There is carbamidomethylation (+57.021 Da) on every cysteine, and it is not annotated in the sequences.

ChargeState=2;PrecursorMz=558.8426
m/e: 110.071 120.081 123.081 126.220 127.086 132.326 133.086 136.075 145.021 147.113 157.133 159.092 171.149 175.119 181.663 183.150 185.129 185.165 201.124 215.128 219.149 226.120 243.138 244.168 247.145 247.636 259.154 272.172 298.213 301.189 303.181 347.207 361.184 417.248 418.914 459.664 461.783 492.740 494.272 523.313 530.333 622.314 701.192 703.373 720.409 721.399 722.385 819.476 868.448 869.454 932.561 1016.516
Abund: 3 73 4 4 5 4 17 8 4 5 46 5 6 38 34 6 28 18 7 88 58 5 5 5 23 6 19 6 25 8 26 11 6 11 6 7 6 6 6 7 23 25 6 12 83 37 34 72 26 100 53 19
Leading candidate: ALLVW[+3.9949]LLER
Chance of being right: 0.90
Modified residues: oxidation to kynurenine on W5
Elemental formula: C53H89N13O13
Monoisotopic mass: 1115.6703 Da
Precursor mass error: +0.3 ppm
Bond coverage: 6 of 8
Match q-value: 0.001
Source protein: Ornithine carbamoyltransferase (argF, P9WIT9)
Precursor neutral mass: 1115.671 Da
Residues the ladder does not order: A1-L2, L7-E8
Fragment annotation: 175.12 (y1) | 417.25 (y3) | 530.33 (y4) | 720.41 (y5) | 819.48 (y6) | 932.56 (y7) | 185.13 (b2) | 298.21 (b3) | 703.37 (y5-NH3) | 157.13 (a2) | 159.09 (W immonium)

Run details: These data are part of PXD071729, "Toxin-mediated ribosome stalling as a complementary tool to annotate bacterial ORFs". This one is from Mycobacterium tuberculosis H37Rv. Protease for the digest: trypsin. Spectrometer: Orbitrap Eclipse.